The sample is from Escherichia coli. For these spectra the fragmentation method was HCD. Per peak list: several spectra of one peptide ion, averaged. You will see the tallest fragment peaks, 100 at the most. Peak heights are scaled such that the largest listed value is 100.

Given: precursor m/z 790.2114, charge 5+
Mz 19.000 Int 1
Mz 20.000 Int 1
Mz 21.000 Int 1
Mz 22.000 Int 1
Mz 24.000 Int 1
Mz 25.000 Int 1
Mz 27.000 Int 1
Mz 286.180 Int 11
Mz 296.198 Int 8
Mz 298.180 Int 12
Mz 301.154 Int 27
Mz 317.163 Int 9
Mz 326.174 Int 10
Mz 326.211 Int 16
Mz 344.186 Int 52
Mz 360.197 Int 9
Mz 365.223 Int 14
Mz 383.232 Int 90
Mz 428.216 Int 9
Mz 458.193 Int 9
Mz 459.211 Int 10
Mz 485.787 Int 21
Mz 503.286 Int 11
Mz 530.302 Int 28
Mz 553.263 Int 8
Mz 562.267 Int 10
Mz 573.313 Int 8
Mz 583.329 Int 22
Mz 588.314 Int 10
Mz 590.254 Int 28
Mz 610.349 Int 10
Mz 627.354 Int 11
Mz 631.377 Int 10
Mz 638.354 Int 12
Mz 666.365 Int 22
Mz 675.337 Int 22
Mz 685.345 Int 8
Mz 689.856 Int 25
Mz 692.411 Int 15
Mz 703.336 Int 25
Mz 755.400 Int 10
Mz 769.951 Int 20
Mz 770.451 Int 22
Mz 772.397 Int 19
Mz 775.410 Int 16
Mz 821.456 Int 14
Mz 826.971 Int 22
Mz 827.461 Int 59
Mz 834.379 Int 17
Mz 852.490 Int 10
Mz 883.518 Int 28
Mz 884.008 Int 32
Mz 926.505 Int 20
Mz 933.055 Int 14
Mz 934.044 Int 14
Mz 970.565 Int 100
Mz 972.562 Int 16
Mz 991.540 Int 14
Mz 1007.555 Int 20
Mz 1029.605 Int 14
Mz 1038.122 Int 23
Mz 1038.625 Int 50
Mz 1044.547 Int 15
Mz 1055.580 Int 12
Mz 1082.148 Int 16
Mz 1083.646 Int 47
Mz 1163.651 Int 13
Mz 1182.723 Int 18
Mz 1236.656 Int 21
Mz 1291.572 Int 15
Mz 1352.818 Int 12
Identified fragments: 503.286 (y4), 631.377 (y5), 970.565 (y8), 485.787 (y8^2), 1083.646 (y9), 1182.723 (y10), 1352.818 (y12), 769.951 (y14^2), 827.461 (y15^2), 884.008 (y16^2), 1038.625 (y19^2), 1163.651 (y21^2), 459.211 (b4), 590.254 (b5), 703.336 (b6), 834.379 (b7), 1029.605 (y19-18^2), 1291.572 (b12-18), 562.267 (a5), 675.337 (a6), 286.180 (int TLA), 298.180 (int SPL), 326.174 (int ETL-18), 344.186 (int ETL), 770.451 (y14^2+i)
ID: ITDEMLMSASETLAQYSPLVLN(+0.98)GEGLVLPELKDIQK - highly likely, 90%
Calculated mass: 3946.0207 Da